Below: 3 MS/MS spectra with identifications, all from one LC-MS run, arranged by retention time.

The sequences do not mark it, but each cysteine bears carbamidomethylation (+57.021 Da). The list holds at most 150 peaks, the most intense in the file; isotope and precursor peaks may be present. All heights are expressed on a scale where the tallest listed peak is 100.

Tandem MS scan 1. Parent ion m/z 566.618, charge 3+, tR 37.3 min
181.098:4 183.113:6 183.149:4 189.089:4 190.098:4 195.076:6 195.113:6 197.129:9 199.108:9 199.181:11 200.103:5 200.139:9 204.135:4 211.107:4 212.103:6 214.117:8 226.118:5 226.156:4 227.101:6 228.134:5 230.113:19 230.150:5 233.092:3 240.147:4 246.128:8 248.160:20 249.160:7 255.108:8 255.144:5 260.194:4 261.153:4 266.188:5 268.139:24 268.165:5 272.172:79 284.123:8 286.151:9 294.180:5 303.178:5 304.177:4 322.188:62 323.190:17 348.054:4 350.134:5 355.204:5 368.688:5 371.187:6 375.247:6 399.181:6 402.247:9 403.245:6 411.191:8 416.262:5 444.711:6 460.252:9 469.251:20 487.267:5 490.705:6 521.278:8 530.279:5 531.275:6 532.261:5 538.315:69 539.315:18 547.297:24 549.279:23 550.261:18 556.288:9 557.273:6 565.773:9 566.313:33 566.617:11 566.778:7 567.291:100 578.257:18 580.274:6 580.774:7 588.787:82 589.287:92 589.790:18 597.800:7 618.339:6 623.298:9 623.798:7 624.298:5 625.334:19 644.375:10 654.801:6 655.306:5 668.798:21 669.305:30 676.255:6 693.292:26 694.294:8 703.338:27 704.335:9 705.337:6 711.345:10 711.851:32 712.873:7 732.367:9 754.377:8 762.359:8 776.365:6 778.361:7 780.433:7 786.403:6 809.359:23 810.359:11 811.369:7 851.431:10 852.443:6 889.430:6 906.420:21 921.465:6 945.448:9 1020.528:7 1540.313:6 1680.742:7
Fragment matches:
248.160,y2
521.278,y4
286.151,b2
578.257,b4
693.292,b5
531.275,b8++
588.787,b9++
668.798,b10++
230.150,y2-H2O
762.359,y12-NH3++
268.139,b2-H2O
676.255,b5-NH3
945.448,b7-NH3
580.274,b9-NH3++
550.261,a4
580.774,b9-NH3++ iso1
589.287,b9++ iso1
589.790,b9++ iso2
669.305,b10++ iso1
694.294,b5 iso1
First choice: REYEDRLVDCLTK as its M+1 isotope (prob. 99%)

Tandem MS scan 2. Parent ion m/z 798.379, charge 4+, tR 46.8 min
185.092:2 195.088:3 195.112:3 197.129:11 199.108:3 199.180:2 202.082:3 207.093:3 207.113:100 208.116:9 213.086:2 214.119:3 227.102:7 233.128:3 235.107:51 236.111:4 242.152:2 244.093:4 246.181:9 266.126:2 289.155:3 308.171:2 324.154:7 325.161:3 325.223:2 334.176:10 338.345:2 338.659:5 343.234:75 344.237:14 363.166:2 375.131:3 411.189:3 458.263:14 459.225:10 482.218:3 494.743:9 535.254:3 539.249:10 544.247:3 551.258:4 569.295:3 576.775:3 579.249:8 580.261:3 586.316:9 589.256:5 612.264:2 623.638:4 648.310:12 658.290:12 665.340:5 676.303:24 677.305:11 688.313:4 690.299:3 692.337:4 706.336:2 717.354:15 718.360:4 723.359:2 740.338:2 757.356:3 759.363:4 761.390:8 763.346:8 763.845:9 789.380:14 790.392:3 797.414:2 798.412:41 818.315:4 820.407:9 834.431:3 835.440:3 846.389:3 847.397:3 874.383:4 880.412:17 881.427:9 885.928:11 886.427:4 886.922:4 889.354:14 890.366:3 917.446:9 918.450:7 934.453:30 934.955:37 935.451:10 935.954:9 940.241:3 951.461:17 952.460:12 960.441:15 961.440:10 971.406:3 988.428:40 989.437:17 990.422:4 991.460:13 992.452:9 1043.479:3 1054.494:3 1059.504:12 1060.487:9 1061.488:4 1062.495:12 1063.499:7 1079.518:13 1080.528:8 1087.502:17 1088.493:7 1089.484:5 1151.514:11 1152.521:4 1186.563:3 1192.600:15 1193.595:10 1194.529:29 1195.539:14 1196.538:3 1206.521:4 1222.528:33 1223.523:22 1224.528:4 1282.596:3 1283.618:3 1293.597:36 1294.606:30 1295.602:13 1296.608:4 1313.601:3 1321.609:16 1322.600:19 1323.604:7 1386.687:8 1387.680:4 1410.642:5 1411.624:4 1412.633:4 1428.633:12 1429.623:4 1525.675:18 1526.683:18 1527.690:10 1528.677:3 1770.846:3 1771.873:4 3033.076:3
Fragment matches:
246.181,y2
343.234,y3
458.263,y4
586.316,y5
717.354,y6
951.461,y8
1079.518,y9
1192.600,y10
665.340,y11++
1386.687,y12
1770.846,y16
885.928,y16++
934.453,y17++
235.107,b2
334.176,b3
535.254,b5
991.460,b10
1222.528,b12
1321.609,b13
325.223,y3-H2O
569.295,y5-NH3
1062.495,y9-NH3
589.256,b6-NH3
207.113,a2
1194.529,a12
1293.597,a13
1063.499,precursor+++
185.092,internal DP-CO
195.088,internal GH
195.112,internal PP
197.129,internal VP
199.108,internal PE-CO
202.082,internal NS
213.086,internal DP
214.119,internal VN
227.102,internal PE
242.152,internal LQ
244.093,internal QD
266.126,internal AGH
308.171,internal GHL
324.154,internal PPE
363.166,internal QAY
375.131,internal MQD
411.189,internal PPES
539.249,internal PPESAG
579.249,internal PESAGH
208.116,a2 iso1
236.111,b2 iso1
325.161,internal PPE iso1
344.237,y3 iso1
718.360,y6 iso1
886.427,y16++ iso1
886.922,y16++ iso2
934.955,y17++ iso1
935.451,y17++ iso2
935.954,y17++ iso3
952.460,y8 iso1
1080.528,y9 iso1
1193.595,y10 iso1
1195.539,a12 iso1
1196.538,a12 iso2
1223.523,b12 iso1
1224.528,b12 iso2
1294.606,a13 iso1
1295.602,a13 iso2
1296.608,a13 iso3
1387.680,y12 iso1
First choice: SFVNSAGRGDCAVPPESAGHLQAYMQDPVK as its M+2 isotope (prob. 99%)

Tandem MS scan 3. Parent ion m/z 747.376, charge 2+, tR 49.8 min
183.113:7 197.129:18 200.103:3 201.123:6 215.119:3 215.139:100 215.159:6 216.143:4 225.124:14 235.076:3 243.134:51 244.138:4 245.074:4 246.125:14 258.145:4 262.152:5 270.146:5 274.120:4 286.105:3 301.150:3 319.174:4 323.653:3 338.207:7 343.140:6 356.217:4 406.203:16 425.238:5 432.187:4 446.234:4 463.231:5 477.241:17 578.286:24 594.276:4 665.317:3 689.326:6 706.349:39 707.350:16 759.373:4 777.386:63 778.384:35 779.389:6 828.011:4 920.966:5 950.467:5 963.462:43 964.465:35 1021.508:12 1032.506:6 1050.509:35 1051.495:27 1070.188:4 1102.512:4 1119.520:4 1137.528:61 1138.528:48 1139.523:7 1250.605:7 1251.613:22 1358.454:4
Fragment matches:
262.152,y2
319.174,y3
406.203,y4
477.241,y5
578.286,y6
706.349,y7
777.386,y8
963.462,y9
1050.509,y10
1137.528,y11
1250.605,y12
243.134,b2
356.217,b3
689.326,y7-NH3
759.373,y8-H2O
1119.520,y11-H2O
225.124,b2-H2O
338.207,b3-H2O
425.238,b4-H2O
215.139,a2
183.113,internal LS-H2O
200.103,internal AQ
201.123,internal LS
246.125,internal SW-CO
274.120,internal SW
301.150,internal AQT
432.187,internal SSWA
216.143,a2 iso1
244.138,b2 iso1
707.350,y7 iso1
778.384,y8 iso1
779.389,y8 iso2
964.465,y9 iso1
1138.528,y11 iso1
1139.523,y11 iso2
1251.613,y12 iso1
First choice: ELLSSWAQTASGSR as its M+1 isotope (prob. 99%)

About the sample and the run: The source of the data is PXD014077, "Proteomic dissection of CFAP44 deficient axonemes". The origin of the sample is Leishmania mexicana MHOM/GT/2001/U1103. The sample: strain: MHOM/GT/2001/U1103 Cas9 T7; material: flagellar skeletons (axonemes) of promastigotes; genotype: parental (Cas9 T7); extract: detergent- and salt-insoluble flagellar skeleton fraction. Peptides were generated by digestion with trypsin. Fragmentation by HCD; spectra measured on Q Exactive.